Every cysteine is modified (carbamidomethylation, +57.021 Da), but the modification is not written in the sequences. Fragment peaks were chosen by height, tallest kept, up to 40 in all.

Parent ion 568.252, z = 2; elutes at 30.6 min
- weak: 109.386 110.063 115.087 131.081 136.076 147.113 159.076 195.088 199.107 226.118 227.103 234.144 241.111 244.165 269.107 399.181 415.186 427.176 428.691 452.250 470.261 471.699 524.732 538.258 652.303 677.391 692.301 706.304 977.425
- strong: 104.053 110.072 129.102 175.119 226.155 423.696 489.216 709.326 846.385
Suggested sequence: SAMHGNSFER
Posterior probability: 99%
Calculated monoisotopic mass: 1134.4876 Da; Matched intensity: 74%
Interpreted peaks:
- imm. M, 104.053
- imm. H, 110.072
- a(2)+, 131.081
- b(2)+, 159.076
- y(1)+, 175.119
- internal HG, 195.088
- internal MH-CO, 241.111
- internal MH, 269.107
- a(4)+, 399.181
- y(7)-NH3++, 415.186
- y(7)++, 423.696
- b(4)+, 427.176
- y(8)++, 489.216
- y(9)++, 524.732
- y(4)+, 538.258
- y(5)+, 652.303
- y(6)-NH3+, 692.301
- y(6)+, 709.326
- y(7)+, 846.385
- y(8)+, 977.425

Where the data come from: Proteins were digested with trypsin. Measurements were performed with Q Exactive as the instrument.